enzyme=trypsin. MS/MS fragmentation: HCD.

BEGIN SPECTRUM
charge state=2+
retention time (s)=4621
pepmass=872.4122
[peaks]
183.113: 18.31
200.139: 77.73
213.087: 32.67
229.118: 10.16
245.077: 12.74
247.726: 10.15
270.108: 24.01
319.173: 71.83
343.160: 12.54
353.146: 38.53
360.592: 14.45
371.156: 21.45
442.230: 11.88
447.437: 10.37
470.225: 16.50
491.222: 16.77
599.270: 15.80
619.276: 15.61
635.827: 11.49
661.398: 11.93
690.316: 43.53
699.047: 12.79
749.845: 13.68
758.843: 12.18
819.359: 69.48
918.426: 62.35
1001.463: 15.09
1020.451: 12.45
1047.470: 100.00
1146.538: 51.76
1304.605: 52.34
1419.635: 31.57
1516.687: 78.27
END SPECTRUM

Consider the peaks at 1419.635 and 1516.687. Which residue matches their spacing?
Between the peaks lies a gap of 97.052, matching proline (P), for which the residue mass is 97.053.

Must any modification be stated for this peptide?
The answer is no.

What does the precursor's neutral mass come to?
(m/z − 1.00728) × 2 = 1742.810 Da.

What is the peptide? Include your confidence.
1. NLPDGTVEVEAQGDSGR (confident)

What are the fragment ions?
200.139: a2, 213.087: internal-PD, 229.118: internal-VE, 270.108: internal-PDG, 319.173: y3, 371.156: internal-PDGT, 470.225: internal-PDGTV, 491.222: y5, 599.270: internal-PDGTVE, 619.276: y6, 690.316: y7, 749.845: y15-H2O(2+), 758.843: y15(2+), 819.359: y8, 918.426: y9, 1047.470: y10, 1146.538: y11, 1304.605: y13, 1419.635: y14, 1516.687: y15

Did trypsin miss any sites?
No missed sites.

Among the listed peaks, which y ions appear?
y3, y5, y6, y7, y8, y9, y10, y11, y13, y14 and y15.